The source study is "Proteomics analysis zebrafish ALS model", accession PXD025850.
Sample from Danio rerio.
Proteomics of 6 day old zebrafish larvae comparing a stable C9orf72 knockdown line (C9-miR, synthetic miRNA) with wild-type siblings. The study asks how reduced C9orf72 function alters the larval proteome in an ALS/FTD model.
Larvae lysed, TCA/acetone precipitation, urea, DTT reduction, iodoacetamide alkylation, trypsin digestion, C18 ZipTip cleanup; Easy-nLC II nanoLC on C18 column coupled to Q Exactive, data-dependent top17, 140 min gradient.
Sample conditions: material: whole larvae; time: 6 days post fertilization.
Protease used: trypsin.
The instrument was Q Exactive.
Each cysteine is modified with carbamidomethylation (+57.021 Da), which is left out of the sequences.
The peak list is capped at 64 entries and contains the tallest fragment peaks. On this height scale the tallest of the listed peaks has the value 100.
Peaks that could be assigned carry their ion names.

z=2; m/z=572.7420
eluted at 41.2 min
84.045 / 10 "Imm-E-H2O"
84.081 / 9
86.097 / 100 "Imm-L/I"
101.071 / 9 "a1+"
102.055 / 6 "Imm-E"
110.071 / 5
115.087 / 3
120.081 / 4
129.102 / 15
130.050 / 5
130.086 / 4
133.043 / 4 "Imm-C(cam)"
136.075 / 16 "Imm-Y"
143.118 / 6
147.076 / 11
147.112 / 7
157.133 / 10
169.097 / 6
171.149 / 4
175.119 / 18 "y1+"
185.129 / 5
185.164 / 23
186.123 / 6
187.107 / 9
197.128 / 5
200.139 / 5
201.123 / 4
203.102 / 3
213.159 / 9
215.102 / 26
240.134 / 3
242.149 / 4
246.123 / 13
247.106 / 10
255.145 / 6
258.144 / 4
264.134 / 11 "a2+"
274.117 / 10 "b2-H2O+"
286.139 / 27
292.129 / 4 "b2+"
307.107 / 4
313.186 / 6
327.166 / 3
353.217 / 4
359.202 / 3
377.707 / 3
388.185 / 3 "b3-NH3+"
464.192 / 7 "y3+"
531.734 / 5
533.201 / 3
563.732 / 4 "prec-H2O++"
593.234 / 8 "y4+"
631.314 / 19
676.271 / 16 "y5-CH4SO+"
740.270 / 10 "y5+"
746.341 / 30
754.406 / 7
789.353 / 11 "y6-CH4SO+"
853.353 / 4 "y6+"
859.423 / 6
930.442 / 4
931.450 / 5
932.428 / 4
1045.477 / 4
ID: QYIM[+15.9949]ECER, 0.99
Modifications: oxidation on M4
Error: +0.5 ppm
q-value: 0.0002
Protein: Crystallin, beta A1, like 1 (cryba1l1, A0A8M1N5I8)
Residues: 173-180
Species: Danio rerio
Neutral mass: 1143.469 Da
Order taken from the database: Q1-Y2, C6-E7
Looks chimeric with: VDAIDGGGTSPR, charge 2, m/z 572.78; its peaks: b2+ 215.102, b3+ 286.139, y3+ 359.202, y7+ 631.314, y8+ 746.341, y9+ 859.423